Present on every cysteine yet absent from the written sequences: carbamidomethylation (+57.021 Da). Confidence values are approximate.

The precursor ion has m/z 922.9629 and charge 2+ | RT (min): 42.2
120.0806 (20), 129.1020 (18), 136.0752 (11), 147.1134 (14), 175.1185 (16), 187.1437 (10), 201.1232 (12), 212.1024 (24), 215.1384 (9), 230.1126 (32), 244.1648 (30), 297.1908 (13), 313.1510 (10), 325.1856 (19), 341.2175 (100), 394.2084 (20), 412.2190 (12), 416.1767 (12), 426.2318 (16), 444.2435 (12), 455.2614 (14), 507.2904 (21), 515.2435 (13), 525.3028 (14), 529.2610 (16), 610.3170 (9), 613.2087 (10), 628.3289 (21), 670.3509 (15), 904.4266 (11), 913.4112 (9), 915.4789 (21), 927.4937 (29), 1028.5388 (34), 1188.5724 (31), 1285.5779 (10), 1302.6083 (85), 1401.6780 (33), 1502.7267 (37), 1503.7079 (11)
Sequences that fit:
#1 GATITVNCTGSLNTNPPK - 99%
Modifications: only the fixed ones; Formula: C76H129N23O28S; Precursor error: +0.8 ppm; Bond coverage: 12 of 17; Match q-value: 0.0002; Order not shown by the fragments: G1-T3, G10-L12, N13-T14
Fragment ions: y1 147.1134 | y2 244.1648 | y3 341.2175 | y4 455.2614 | y6 670.3509 | y9 927.4937 | y10 1028.5388 | y11 1188.5724 | y12 1302.6083 | y13 1401.6780 | y14 1502.7267 | b3 230.1126 | b5 444.2435 | y1-H2O 129.1020 | y12-NH3 1285.5779 | b3-H2O 212.1024 | b4-H2O 325.1856 | b5-H2O 426.2318 | b6-H2O 525.3028 | internal TI-CO 187.1437 | internal TV 201.1232 | internal TI 215.1384 | internal TNP 313.1510

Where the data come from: The peptides result from digestion with trypsin. Fragmentation | HCD.